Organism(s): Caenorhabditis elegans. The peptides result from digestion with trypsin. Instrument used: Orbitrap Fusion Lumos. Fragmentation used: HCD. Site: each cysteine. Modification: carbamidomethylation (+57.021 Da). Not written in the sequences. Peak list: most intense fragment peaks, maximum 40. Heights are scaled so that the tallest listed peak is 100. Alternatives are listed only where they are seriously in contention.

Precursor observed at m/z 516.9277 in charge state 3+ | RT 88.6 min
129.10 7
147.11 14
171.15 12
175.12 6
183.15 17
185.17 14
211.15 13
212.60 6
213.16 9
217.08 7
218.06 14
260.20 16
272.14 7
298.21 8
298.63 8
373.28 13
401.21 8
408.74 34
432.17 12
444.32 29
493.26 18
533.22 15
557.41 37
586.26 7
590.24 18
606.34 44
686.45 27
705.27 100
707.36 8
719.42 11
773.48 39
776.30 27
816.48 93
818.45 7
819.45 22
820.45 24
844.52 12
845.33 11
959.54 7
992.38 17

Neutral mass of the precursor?
1547.761 Da [(m/z − 1.00728) × 3].

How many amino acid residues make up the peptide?
The peptide is 14 residues long.

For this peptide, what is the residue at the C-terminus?
Lysine, written K.

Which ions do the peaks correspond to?
147.11 = y(1) +K; 260.20 = y(2) +L; 373.28 = y(3) +L; 444.32 = y(4) +A; 557.41 = y(5) +I; 686.45 = y(6) +E; 773.48 = y(7) +S; 844.52 = y(8) +A; 272.14 = b(2) +RD; 432.17 = b(3) +C; 533.22 = b(4) +T; 590.24 = b(5) +G; 705.27 = b(6) +D; 776.30 = b(7) +A; 992.38 = b(9) +SE; 129.10 = y(1)-H2O; 845.33 = b(8)-H2O; 217.08 = internal SE; 298.21 = internal IAL; 401.21 = internal ASEI

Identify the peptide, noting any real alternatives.
RDCTGDASEIALLK, 99%

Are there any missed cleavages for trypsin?
1 found, after R1.

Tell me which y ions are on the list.
y1, y2, y3, y4, y5, y6, y7 and y8.

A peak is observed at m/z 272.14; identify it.
What appears at m/z 272.14 is b(2), namely the first 2 residues (RD), charge 1+.

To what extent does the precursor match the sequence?
m/z (calc) = 516.9277; error = -0.1 ppm.